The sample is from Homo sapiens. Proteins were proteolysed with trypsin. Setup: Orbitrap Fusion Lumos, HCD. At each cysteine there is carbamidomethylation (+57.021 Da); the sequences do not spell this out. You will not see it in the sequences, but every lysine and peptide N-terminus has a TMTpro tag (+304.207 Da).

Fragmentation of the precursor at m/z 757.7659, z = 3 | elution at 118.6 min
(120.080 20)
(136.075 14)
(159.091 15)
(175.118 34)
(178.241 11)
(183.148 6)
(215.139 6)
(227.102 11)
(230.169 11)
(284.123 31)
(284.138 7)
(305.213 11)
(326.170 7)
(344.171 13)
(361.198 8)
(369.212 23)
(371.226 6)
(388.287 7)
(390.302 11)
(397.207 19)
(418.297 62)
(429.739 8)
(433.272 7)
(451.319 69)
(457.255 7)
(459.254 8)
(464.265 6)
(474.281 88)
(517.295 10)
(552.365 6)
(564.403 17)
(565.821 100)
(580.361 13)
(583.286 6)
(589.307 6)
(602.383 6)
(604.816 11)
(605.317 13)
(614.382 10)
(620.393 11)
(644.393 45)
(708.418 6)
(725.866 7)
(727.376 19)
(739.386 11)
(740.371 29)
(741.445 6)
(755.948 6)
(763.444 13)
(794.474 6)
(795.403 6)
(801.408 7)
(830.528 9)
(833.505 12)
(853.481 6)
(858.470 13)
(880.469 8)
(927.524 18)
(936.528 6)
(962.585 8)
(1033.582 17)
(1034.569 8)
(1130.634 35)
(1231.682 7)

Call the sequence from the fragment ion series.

Neutral mass 2270.276 Da (precursor m/z 757.7659, 3+).

From a start of water plus a proton (19.018), the y ions read from the C-terminal end:
y1 451.319: +432.301 = K(+304.21)
y2 580.361: +129.042 = E
y3 708.418: +128.057 = Q
y5 936.528: +228.110 = a mass that would fit D + L/I, or E + V, or M + P
y6 1033.582: +97.054 = P
y7 1130.634: +97.052 = P
y8 1231.682: +101.048 = T
Step from the last y ion to MH+: 1039.60 = an unresolved gap

b ions in order from the N-terminus, measured from a proton (1.007):
b1 418.297: +417.290 = L/I with the terminal +304.21
b3 644.393: +226.096 = a mass that would fit E + P
b4 741.445: +97.052 = P
b5 927.524: +186.079 = W

The complement of y 1231.682 lies 113.08 from b 927.524: L/I

Reading, N- to C-terminus: L{226.096}PWLTPP{228.110}QEK (unresolved stretches are given as masses). Each L may be isoleucine.

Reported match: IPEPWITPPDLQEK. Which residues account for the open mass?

226.096: PE, 226.095 by calculation
228.110: DL, 228.111 by calculation
The whole peptide comes to 2270.281 Da, against 2270.276 measured.

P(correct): 0.99
Interpreted peaks: {"y_1": 451.319, "y_2": 580.361, "y_3": 708.418, "y_5": 936.528, "y_6": 1033.582, "y_6++": 517.295, "y_7": 1130.634, "y_7++": 565.821, "y_8": 1231.682, "b_1": 418.297, "b_3": 644.393, "b_4": 741.445, "b_5": 927.524, "a_1": 390.302, "internal-IT": 215.139, "internal-PE": 227.102, "internal-PW": 284.138, "internal-PDL": 326.170, "imm(W)": 159.091, "cleaved tag": 305.213}